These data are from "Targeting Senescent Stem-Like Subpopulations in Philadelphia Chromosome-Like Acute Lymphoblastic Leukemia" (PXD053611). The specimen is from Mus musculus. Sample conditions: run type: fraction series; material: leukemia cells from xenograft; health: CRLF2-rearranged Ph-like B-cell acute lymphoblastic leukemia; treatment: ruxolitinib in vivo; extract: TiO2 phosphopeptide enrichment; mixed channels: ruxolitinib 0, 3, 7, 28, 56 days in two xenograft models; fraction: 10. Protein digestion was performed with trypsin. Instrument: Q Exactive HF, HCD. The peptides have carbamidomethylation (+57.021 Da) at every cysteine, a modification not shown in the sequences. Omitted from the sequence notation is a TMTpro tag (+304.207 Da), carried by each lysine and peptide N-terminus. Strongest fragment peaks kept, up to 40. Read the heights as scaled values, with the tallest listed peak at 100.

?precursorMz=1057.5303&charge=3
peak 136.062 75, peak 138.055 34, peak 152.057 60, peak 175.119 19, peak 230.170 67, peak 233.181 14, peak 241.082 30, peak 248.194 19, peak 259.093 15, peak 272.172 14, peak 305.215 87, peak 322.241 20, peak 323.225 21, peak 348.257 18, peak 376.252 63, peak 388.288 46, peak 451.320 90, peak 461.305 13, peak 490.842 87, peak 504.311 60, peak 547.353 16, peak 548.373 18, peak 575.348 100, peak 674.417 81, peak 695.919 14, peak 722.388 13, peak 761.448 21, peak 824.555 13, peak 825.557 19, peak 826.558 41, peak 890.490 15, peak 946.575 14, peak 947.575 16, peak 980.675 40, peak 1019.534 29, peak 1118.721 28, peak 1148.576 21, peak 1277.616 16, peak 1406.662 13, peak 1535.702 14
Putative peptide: AQAVSEEEEEEEGQSSS[+79.9663]PKK
Conf.: 80%
Runners-up: AQAVSEEEEEEEGQS[+79.9663]SSPKK (10%); AQAVSEEEEEEEGQSS[+79.9663]SPKK (10%)
Same sequence; the site is what is uncertain.
Peak identities for the first candidate: internal EE-H2O 241.082, internal EE 259.093, tag ion 305.215, a1 348.257, b1 376.252, y1 451.320, y3 2+ 490.842, b2 504.311, a3 547.353, b3 575.348, b4 674.417, b5 761.448, b6 890.490, y3 980.675, b7 1019.534, b8 1148.576, b9 1277.616, b10 1406.662, b11 1535.702